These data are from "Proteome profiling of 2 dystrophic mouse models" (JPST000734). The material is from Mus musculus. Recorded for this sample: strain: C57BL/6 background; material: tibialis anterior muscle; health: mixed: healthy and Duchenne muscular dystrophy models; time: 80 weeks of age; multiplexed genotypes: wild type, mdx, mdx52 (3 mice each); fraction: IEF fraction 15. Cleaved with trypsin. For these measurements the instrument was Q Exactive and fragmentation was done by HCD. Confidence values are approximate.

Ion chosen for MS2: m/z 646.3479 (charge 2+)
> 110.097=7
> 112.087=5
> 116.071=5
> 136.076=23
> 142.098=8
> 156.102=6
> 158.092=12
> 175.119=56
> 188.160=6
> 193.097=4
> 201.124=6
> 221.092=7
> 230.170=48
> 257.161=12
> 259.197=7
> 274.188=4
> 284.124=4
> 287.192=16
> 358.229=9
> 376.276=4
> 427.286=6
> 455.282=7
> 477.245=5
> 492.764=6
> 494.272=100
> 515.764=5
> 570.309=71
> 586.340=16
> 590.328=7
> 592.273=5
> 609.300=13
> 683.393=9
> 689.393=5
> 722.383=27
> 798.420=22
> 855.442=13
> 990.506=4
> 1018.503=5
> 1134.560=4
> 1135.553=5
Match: (tmt)-GPADIN(deam)GYVR [0.99]
Modified residues: a TMT 6/10/11-plex tag on the N-terminus and deamidation on N6 | Chemical formula: C54[13C]4H91N14[15N]O18 | Mass error: +3.2 ppm | Share of listed intensity explained: 83% | Backbone bonds with an ion: 8 of 9 | Source protein: Inactive phospholipase C-like protein 1 (Plcl1, Q3USB7) | Protein positions: 425-434 | Observed mass: 1290.681 Da
Peaks accounted for: Imm-R-NH3 (112.09) | Imm-Y (136.08) | y1-NH3 (158.09) | y1 (175.12) | int(GY-CO) (193.10) | int(GY) (221.09) | tag ion (230.17) | y2-NH3 (257.16) | a1 (259.20) | y2 (274.19) | int(PAD) (284.12) | b1 (287.19) | a3 (427.29) | b3 (455.28) | y4-NH3 (477.25) | y4 (494.27) | b4 (570.31) | y5-NH3 (592.27) | y5 (609.30) | b5 (683.39) | y6 (722.38) | b6 (798.42) | b7 (855.44) | a8 (990.51) | b8 (1018.50)